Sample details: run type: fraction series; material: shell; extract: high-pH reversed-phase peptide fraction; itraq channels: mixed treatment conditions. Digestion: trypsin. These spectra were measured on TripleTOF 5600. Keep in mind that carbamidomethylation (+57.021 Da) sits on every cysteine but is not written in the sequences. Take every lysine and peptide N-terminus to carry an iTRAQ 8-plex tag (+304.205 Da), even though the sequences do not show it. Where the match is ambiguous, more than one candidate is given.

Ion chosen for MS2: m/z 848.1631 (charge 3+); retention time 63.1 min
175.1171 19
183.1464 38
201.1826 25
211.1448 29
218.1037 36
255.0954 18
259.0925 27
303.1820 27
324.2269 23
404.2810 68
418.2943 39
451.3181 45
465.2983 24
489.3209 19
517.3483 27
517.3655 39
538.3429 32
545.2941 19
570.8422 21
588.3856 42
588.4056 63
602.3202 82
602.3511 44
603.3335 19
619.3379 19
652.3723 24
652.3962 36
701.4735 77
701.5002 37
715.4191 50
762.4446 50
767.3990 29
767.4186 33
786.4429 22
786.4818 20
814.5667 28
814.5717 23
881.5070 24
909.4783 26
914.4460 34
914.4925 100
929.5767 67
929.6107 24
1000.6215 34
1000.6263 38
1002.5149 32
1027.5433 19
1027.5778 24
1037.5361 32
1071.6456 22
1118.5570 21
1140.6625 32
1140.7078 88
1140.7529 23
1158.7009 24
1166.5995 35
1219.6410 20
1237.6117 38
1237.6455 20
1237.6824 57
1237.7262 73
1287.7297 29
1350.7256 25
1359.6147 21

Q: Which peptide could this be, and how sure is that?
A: VIALLDAASFPILFDNSK
Conf.: confident

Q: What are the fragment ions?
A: 324.2269: int(PIL), 404.2810: b_1, 451.3181: y_1, 517.3655: b_2, 538.3429: y_2, 570.8422: y_7²⁺, 588.4056: b_3, 652.3962: y_3, 701.4735: b_4, 767.4186: y_4, 814.5717: b_5, 914.4925: y_5, 929.6107: b_6, 1000.6263: b_7, 1027.5778: y_6, 1140.6625: y_7, 1140.7078: b_9-H2O, 1158.7009: b_9, 1237.7262: y_8

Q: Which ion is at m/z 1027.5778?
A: m/z 1027.5778: y_6, the last 6 residues (LFDNSK), charge 1+.